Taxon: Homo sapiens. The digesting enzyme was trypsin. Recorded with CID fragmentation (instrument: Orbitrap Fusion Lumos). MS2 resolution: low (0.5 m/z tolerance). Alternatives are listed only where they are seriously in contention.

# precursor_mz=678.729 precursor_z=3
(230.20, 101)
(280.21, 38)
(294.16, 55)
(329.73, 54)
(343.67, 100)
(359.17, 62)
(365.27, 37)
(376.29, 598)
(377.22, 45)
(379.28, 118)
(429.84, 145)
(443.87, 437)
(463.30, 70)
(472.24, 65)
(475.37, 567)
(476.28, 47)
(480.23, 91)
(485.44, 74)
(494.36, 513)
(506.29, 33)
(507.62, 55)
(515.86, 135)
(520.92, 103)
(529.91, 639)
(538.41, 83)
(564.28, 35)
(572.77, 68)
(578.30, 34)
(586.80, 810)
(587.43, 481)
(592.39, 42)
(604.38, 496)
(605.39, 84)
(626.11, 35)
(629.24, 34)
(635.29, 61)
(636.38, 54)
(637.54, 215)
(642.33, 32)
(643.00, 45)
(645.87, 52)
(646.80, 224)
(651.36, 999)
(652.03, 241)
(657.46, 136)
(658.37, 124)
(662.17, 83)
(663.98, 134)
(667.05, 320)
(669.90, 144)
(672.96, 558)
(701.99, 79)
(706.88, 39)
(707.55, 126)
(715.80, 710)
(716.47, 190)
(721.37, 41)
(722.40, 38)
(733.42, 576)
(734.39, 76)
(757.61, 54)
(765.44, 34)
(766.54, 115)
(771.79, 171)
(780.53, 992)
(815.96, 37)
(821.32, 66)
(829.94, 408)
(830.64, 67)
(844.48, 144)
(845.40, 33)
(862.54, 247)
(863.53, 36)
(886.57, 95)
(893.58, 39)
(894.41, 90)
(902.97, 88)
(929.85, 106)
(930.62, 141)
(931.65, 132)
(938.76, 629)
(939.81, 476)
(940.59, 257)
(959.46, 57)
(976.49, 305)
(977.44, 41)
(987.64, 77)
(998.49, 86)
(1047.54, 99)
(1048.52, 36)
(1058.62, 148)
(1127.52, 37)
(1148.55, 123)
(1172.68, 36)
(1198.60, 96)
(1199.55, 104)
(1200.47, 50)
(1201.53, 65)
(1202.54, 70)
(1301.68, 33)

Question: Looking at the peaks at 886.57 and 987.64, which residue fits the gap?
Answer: That is a gap of 101.07, so it matches threonine (T) (residue mass 101.05).

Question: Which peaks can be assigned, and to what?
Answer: 376.29: y1, 475.37: y2, 604.38: y3, 733.42: y4, 862.54: y5, 976.49: y6, 1047.54: y7, 1148.55: y8, 587.43: b1, 343.67: b2(2+), 757.61: b3, 379.28: b3(2+), 886.57: b4, 443.87: b4(2+), 987.64: b5, 494.36: b5(2+), 1058.62: b6, 529.91: b6(2+), 1172.68: b7, 586.80: b7(2+), 1301.68: b8, 651.36: b8(2+), 715.80: b9(2+), 780.53: b10(2+), 829.94: b11(2+), 844.48: y5-H2O, 959.46: y6-NH3, 520.92: b6-H2O(2+), 672.96: parent-H2O(3+), 377.22: y1 isotope, 476.28: y2 isotope, 605.39: y3 isotope, 734.39: y4 isotope, 845.40: y5-H2O isotope, 863.53: y5 isotope, 977.44: y6 isotope, 1048.52: y7 isotope

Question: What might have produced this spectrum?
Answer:
1. [+229.1629]-K[+229.1629]VAETANEEEVK[+229.1629] - 99%

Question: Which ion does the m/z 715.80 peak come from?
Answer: m/z 715.80 is identified as b9(2+), representing the first 9 residues (KVAETANEE), charge 2+.

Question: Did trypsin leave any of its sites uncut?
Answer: No cut occurred after K1, so the count is 1.